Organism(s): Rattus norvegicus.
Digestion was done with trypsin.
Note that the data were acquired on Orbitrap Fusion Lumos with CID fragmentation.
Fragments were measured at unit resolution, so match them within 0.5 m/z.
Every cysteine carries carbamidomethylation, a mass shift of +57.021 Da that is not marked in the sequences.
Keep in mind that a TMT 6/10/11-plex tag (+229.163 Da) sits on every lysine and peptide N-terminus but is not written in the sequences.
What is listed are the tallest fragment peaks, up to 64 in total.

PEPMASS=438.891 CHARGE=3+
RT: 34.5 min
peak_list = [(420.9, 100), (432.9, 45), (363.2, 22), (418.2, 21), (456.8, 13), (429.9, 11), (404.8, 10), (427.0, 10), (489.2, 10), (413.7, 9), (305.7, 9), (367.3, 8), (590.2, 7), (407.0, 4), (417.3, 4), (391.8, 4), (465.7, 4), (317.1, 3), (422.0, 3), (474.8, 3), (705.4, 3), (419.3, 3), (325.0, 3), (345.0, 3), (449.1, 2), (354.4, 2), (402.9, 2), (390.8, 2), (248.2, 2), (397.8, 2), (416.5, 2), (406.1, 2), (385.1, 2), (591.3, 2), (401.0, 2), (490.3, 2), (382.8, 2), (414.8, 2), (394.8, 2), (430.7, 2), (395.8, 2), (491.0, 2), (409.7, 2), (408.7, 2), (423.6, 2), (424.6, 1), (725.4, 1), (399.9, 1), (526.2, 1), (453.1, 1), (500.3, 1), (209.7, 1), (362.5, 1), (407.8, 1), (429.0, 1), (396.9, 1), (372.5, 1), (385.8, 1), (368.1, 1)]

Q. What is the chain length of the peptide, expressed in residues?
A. The peptide is 10 residues long.

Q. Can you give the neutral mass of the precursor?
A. Neutral mass = 3 × (m/z − 1.00728) = 1313.651 Da.

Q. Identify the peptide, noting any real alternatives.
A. HQDDTATAAR, 0.99

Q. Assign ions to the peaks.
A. 248.2 -> b2 2+; 305.7 -> b3 2+; 317.1 -> y3; 363.2 -> b4 2+; 367.3 -> b1; 404.8 -> b5-H2O 2+; 413.7 -> b5 2+; 418.2 -> y4; 419.3 -> y4 M+1; 432.9 -> p-H2O 3+; 449.1 -> b6 2+; 465.7 -> y9-H2O 2+; 474.8 -> y9 2+; 489.2 -> y5; 490.3 -> y5 M+1; 590.2 -> y6; 591.3 -> y6 M+1; 705.4 -> y7

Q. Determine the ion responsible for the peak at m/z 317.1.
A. The annotation at m/z 317.1 is y3, which stands for the last 3 residues (AAR), charge 1+.

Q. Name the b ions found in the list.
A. b1, b2, b3, b4, b5 and b6.

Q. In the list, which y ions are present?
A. y3, y4, y5, y6, y7 and y9.